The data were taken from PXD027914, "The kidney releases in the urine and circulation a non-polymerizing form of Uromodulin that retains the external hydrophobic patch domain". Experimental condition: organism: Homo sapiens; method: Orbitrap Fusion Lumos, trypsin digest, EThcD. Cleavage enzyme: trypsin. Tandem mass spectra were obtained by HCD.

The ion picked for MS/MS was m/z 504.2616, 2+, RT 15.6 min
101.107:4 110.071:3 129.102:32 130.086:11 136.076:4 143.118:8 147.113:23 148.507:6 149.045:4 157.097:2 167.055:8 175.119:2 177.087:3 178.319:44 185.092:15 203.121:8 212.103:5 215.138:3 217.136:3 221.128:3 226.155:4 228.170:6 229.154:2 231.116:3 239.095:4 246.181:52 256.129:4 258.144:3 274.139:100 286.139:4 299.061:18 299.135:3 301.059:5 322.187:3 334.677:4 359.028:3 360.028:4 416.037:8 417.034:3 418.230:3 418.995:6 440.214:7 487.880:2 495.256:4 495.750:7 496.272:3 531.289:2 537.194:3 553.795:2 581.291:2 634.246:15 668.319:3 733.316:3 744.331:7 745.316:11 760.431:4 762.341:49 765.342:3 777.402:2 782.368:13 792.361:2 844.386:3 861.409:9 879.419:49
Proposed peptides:
  KPNSYGDVK (0.99)
Mods: none; Elemental formula: C44H70N12O15; Calculated mass: 1006.5084 Da; Precursor mass error: +0.3 ppm; Matched intensity: 52%; Measured neutral mass: 1006.509 Da; Stretches of unproven order: G6-D7
Labelled peaks: y1 (147.113), y2 (246.181), y4 (418.230), y5 (581.291), y6 (668.319), y7 (782.368), y8 (879.419), y8^2 (440.214), b2 (226.155), b7 (762.341), b8 (861.409), y1-H2O (129.102), y1-NH3 (130.086), y2-H2O (228.170), y2-NH3 (229.154), y7-NH3 (765.342), b3-H2O (322.187), b7-H2O (744.331), b7-NH3 (745.316), b8-NH3 (844.386), a1 (101.107), parent-H2O^2 (495.256), parent-NH3^2 (495.750), int(PN) (212.103), int(PNS) (299.135), int(PNSYGD) (634.246), imm(Y) (136.076)